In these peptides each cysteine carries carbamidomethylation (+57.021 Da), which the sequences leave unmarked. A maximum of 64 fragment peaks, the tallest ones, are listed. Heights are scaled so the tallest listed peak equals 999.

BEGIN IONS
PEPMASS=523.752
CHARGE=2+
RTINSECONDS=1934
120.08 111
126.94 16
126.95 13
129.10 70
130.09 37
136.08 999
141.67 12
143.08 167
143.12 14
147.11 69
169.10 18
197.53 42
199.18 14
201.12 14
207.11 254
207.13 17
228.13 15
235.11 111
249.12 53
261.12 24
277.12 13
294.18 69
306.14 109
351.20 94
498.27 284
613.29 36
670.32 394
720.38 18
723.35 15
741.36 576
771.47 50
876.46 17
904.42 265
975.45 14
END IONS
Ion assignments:
- 136.08: imm. Y
- 741.36: y7+
- 670.32: y6+
- 498.27: y4+
- 904.42: y8+
- 207.11: internal AY-CO
- 143.08: b2+
- 120.08: imm. F
- 235.11: internal AY
- 306.14: b3+
- 351.20: y3+
- 129.10: y1-H2O+
- 147.11: y1+
- 294.18: y2+
- 130.09: y1-NH3+
- 723.35: y7-H2O+
- 975.45: y9+
Suggested sequence: AAYAGDFGFK
Chance of being right: 99%
Close rivals: none in contention
Modifications: none | Matched intensity: 90% | Measured neutral mass: 1045.489 Da

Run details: Enzyme used for proteolysis: trypsin. The fragments were produced by HCD.